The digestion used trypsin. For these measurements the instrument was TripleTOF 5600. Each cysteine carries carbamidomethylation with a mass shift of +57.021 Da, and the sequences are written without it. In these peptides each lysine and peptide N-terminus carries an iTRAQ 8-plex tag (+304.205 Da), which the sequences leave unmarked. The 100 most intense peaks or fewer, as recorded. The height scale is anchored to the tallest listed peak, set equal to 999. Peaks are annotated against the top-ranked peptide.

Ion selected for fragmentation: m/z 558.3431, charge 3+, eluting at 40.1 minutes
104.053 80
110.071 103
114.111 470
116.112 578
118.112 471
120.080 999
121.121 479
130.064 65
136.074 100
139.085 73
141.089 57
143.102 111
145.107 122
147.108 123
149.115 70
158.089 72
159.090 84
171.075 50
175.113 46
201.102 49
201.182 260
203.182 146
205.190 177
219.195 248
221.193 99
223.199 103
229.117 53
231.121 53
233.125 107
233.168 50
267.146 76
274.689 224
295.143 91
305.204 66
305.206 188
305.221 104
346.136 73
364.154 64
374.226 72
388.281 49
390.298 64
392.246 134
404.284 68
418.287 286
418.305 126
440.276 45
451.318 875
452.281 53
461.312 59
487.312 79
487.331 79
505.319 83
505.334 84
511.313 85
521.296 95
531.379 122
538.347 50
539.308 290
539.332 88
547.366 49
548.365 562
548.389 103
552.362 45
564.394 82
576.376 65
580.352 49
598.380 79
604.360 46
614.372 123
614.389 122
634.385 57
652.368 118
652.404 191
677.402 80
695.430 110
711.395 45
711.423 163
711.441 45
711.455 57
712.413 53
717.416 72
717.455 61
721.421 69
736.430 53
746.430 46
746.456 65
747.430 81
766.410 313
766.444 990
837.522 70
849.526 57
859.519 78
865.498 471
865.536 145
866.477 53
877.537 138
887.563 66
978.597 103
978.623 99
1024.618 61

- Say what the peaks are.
  451.318 (y1+) | 548.365 (y2+) | 274.689 (y2++) | 695.430 (y3+) | 511.313 (y6++) | 392.246 (b1+) | 539.308 (b2+) | 652.404 (b3+) | 766.444 (b4+) | 865.498 (b5+) | 978.597 (b6+) | 521.296 (b2-H2O+) | 634.385 (b3-H2O+) | 114.111 (reporter) | 116.112 (reporter) | 118.112 (reporter) | 121.121 (reporter)

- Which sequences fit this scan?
  1. SFLNVLFPK (prob. 99%)

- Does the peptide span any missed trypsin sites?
  Zero.